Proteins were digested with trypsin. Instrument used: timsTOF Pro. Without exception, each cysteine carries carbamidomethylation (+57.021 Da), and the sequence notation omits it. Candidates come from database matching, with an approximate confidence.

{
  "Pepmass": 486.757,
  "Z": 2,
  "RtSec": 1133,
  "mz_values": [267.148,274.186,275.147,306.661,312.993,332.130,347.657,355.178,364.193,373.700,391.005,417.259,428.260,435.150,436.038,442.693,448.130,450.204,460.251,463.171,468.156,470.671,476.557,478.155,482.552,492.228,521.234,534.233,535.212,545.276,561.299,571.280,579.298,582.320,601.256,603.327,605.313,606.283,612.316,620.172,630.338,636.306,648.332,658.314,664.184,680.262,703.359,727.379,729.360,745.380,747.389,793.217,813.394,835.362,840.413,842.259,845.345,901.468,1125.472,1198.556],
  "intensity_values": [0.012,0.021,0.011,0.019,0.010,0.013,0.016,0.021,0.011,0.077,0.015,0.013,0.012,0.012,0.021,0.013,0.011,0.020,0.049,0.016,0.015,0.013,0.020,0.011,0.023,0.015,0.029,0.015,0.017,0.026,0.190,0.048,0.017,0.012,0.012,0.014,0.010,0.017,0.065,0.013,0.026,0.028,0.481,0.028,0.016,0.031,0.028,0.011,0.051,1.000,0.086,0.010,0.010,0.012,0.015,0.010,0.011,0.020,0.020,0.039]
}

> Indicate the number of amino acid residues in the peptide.
10 residues.

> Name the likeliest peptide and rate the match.
AGVPSTGLDR [99%]

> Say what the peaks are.
y7 745.380
y6 648.332
y5 561.299
y4 460.251
y9 901.468
y7-H2O++ 364.193
y7-H2O 727.379